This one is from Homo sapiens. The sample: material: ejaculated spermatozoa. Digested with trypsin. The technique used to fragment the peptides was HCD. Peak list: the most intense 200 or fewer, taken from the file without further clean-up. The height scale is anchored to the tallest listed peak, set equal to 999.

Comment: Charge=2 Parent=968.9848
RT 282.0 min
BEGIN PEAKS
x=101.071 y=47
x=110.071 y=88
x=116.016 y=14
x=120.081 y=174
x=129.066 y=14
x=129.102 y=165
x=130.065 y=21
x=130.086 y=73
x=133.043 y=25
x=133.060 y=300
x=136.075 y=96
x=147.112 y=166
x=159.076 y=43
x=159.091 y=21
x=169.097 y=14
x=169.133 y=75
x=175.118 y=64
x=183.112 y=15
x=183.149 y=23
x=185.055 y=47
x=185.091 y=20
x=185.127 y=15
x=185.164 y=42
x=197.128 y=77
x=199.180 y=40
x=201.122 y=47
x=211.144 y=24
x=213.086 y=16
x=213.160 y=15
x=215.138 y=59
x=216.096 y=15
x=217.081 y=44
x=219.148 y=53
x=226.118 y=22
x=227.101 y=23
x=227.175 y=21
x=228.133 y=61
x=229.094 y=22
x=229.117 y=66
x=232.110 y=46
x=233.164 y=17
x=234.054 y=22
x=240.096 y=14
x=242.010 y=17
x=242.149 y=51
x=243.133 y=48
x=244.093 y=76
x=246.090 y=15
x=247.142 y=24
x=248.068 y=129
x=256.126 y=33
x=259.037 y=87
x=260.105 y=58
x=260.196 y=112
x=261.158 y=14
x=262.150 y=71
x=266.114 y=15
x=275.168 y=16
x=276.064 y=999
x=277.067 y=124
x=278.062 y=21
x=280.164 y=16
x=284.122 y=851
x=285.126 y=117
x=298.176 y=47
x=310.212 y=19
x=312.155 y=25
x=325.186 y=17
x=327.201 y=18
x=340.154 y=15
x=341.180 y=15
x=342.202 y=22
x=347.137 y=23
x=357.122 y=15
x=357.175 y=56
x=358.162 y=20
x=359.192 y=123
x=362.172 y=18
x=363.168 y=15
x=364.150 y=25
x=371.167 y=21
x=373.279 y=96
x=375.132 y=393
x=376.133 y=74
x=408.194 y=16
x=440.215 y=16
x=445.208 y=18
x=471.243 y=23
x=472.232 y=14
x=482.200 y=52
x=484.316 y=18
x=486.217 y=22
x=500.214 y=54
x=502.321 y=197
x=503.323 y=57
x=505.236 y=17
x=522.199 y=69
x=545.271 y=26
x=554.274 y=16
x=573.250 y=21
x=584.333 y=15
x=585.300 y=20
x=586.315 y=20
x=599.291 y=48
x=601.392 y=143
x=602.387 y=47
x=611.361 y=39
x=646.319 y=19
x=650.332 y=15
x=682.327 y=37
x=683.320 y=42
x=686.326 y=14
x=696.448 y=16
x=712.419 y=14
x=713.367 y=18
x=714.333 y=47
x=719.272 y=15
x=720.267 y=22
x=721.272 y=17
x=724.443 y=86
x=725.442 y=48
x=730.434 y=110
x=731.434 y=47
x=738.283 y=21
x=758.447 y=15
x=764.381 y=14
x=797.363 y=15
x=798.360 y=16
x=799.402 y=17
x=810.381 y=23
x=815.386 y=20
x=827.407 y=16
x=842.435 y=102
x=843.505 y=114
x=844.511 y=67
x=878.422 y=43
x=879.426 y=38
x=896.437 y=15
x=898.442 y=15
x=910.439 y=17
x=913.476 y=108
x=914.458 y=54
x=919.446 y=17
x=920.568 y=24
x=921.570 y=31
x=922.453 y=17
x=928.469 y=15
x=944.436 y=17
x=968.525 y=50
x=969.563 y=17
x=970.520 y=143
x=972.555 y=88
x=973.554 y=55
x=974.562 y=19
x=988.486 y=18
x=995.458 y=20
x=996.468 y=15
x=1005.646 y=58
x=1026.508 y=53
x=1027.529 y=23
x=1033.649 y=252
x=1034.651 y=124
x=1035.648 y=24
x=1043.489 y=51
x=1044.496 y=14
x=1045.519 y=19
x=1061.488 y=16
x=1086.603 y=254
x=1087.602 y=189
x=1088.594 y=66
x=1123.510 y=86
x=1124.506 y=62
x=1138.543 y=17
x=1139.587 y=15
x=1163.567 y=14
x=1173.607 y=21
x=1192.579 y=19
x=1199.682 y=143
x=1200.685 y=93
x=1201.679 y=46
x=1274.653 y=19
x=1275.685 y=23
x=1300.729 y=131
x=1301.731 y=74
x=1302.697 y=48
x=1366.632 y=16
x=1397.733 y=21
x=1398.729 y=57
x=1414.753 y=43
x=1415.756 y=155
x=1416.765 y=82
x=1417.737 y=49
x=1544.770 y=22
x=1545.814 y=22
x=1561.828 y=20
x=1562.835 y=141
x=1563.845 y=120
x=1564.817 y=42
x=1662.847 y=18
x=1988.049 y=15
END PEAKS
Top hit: DC[Carbamidomethyl]VFN[Deamidated]TLNELEVELLK (confident, 99%)
Modifications: carbamidomethylation on C2 and deamidation on N5 | Formula: C85H137N19O30S | Source protein: Protein FAM209B (FAM209B, Q5JX69) | Residues: 110-125 | Taxon: Homo sapiens | Residues the ladder does not order: D1-C2, E9-L10
Fragment matches: [(120.08, "imm. F"), (129.10, "y1-H2O"), (130.09, "y1-NH3"), (133.04, "imm. C(cam)"), (147.11, "y1"), (197.13, "internal TL-H2O"), (199.18, "internal LL-CO"), (201.12, "internal EV-CO"), (215.14, "internal TL"), (216.10, "internal NE-CO"), (217.08, "internal N[Deamidated]T"), (219.15, "internal VF-CO"), (227.18, "internal LL"), (228.13, "internal LN"), (229.12, "internal EV"), (232.11, "internal C[Carbamidomethyl]V-CO"), (243.13, "internal EL"), (244.09, "internal NE"), (247.14, "internal VF"), (248.07, "a2"), (260.11, "internal C[Carbamidomethyl]V"), (260.20, "y2"), (276.06, "b2"), (277.07, "b2 isotope"), (342.20, "internal LEV"), (347.14, "a3"), (357.12, "b3-H2O"), (357.18, "internal LNE"), (358.16, "internal EVE"), (362.17, "internal VFN[Deamidated]"), (364.15, "internal FN[Deamidated]T"), (373.28, "y3"), (375.13, "b3"), (376.13, "b3 isotope"), (471.24, "internal ELEV"), (484.32, "y4-H2O"), (486.22, "internal NELE"), (502.32, "y4"), (503.32, "y4 isotope"), (522.20, "b4"), (601.39, "y5"), (712.42, "y6-H2O"), (720.27, "b6-H2O"), (721.27, "b6-H2O isotope"), (730.43, "y6"), (731.43, "y6 isotope"), (972.56, "y8"), (973.55, "y8 isotope"), (974.56, "y8 2nd isotope"), (1086.60, "y9"), (1087.60, "y9 isotope"), (1199.68, "y10"), (1200.69, "y10 isotope"), (1201.68, "y10 2nd isotope"), (1300.73, "y11"), (1301.73, "y11 isotope"), (1397.73, "y12-H2O"), (1398.73, "y12-NH3"), (1415.76, "y12"), (1416.77, "y12 isotope"), (1545.81, "y13-NH3"), (1562.84, "y13"), (1563.85, "y13 isotope")]